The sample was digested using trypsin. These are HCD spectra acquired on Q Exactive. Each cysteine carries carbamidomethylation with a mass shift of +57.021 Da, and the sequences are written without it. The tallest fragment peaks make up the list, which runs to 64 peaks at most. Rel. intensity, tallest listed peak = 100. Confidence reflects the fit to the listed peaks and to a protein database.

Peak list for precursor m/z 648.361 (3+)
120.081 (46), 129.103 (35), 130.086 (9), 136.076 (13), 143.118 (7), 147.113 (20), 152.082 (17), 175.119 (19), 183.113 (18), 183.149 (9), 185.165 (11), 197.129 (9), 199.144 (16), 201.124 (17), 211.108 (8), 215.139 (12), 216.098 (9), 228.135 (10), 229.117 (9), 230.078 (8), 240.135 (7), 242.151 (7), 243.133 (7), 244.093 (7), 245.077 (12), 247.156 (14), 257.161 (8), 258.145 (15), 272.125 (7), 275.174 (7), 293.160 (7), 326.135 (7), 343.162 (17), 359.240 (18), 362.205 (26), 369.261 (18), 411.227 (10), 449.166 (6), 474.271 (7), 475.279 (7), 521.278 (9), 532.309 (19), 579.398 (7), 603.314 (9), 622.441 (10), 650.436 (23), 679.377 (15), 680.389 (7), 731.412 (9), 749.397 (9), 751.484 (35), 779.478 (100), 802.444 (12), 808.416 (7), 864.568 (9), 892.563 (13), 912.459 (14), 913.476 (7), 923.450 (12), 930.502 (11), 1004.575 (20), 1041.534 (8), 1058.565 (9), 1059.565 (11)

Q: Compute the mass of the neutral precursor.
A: That works out to 1942.061 Da: (m/z − 1.00728) × 3.

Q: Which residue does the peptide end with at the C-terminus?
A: Lysine, written K.

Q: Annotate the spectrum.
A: 147.113 [y_1 +K] | 275.174 [y_2 +Q] | 362.205 [y_3 +S] | 532.309 [y_5 +GL] | 679.377 [y_6 +F] | 808.416 [y_7 +E] | 923.450 [y_8 +D] | 369.261 [b_3 +VIR] | 579.398 [b_5 +PL] | 650.436 [b_6 +A] | 779.478 [b_7 +E] | 892.563 [b_8 +I] | 129.103 [y_1-H2O] | 130.086 [y_1-NH3] | 257.161 [y_2-H2O] | 258.145 [y_2-NH3] | 185.165 [a_2] | 622.441 [a_6] | 751.484 [a_7] | 864.568 [a_8] | 183.113 [int LS-H2O] | 201.124 [int LS] | 215.139 [int EI-CO] | 216.098 [int SQ] | 242.151 [int IQ] | 243.133 [int EI] | 244.093 [int QD] | 245.077 [int DE] | 411.227 [int PLAE] | 449.166 [int DEFG] | 120.081 [immonium F]

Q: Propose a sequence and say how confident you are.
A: VIRPLAEIQDEFGLSQK
Posterior probability: 99%

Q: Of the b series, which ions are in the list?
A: b3, b5, b6, b7 and b8.